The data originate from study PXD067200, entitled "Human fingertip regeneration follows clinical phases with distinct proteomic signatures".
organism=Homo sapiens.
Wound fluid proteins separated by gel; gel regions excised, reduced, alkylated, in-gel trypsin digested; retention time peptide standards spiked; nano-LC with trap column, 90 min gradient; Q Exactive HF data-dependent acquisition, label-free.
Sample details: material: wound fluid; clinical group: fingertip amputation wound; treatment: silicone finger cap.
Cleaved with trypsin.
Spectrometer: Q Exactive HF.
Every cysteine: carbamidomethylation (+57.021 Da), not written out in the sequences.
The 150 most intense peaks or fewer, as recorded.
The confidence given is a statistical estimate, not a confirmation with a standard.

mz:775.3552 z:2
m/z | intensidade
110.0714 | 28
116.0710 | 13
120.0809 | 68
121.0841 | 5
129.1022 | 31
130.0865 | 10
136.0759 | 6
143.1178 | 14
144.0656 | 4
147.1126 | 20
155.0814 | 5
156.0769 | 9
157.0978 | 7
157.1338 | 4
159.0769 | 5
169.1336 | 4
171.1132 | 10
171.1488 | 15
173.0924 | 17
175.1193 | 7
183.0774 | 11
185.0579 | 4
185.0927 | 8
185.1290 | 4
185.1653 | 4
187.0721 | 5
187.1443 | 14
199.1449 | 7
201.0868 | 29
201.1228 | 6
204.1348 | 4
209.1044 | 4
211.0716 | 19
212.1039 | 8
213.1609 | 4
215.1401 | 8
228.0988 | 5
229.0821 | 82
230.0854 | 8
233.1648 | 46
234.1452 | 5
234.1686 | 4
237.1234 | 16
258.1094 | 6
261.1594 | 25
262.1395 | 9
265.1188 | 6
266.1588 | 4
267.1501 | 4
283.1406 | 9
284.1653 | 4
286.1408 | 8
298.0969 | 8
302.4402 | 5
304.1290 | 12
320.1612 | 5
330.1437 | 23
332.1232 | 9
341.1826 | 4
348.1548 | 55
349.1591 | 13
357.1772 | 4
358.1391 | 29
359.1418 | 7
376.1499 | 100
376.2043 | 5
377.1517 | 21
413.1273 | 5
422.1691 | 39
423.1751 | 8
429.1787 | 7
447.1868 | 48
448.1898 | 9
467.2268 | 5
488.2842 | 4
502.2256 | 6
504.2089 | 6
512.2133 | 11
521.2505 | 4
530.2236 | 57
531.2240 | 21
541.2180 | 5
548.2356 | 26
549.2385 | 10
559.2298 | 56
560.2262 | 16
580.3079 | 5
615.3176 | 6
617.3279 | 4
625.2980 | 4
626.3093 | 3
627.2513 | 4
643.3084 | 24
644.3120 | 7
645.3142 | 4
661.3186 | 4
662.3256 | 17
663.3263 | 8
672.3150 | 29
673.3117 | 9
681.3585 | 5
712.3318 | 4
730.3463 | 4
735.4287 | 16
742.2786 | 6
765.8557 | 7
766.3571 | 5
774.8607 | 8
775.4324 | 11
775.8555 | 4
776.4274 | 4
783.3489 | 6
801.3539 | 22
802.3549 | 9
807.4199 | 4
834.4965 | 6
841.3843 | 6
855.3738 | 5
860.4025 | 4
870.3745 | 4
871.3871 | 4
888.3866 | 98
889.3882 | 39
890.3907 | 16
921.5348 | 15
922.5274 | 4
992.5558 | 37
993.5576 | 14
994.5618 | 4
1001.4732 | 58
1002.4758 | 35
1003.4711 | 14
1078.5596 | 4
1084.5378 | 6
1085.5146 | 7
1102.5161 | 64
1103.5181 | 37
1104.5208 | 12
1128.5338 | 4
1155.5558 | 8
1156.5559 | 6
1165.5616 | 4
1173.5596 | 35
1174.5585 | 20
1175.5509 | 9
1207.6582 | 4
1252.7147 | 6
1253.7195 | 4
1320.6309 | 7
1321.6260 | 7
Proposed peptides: {"GTFS(+27.99)QLSELHCDK": "50%", "GT(+27.99)FSQLSELHCDK": "20%", "(+27.99)-GTFSQLSELHCDK": "10%"}
Same sequence; the site is what is uncertain.
Fragment ions (first sequence): 147.1126 y1, 262.1395 y2, 422.1691 y3, 559.2298 y4, 672.3150 y5, 801.3539 y6, 888.3866 y7, 1001.4732 y8, 159.0769 b2, 1128.5338 b10, 129.1022 y1-H2O, 130.0865 y1-NH3, 541.2180 y4-H2O, 783.3489 y6-H2O, 870.3745 y7-H2O, 357.1772 internal S(+27.99)QL, 467.2268 internal SELH, 110.0714 Imm-H, 120.0809 Imm-F, 121.0841 Imm-F M+1, 423.1751 y3 M+1, 802.3549 y6 M+1, 889.3882 y7 M+1, 890.3907 y7 M+2, 1002.4758 y8 M+1, 1003.4711 y8 M+2